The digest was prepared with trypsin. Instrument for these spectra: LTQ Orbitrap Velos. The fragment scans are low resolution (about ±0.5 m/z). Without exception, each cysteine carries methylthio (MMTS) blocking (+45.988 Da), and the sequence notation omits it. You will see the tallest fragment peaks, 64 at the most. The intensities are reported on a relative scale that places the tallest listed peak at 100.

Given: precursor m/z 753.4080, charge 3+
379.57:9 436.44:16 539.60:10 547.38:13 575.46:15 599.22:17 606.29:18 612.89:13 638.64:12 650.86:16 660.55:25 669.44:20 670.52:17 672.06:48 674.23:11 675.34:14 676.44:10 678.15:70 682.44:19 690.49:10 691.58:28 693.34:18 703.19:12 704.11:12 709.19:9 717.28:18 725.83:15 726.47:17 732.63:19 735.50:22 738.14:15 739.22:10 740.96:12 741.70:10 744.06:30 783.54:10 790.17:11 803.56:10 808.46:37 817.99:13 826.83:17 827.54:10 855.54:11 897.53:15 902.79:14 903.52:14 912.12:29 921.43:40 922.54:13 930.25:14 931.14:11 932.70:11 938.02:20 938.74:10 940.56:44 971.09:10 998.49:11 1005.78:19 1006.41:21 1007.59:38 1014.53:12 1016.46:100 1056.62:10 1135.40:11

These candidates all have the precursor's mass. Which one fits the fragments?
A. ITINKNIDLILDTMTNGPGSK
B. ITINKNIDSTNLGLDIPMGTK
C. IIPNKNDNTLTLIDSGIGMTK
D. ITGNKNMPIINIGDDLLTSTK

C

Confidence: 99%
Ions assigned: 606.29 [y6]; 693.34 [y7]; 808.46 [y8]; 921.43 [y9]; 732.63 [y14++]; 790.17 [y15++]; 1016.46 [y19++]; 678.15 [y19+++]; 612.89 [b11++]; 669.44 [b12++]; 725.83 [b13++]; 783.54 [b14++]; 826.83 [b15++]; 855.54 [b16++]; 912.12 [b17++]; 940.56 [b18++]; 1056.62 [b20++]; 1007.59 [y19-H2O++]; 675.34 [y13++ or y7-H2O]; 922.54 [y9 isotope]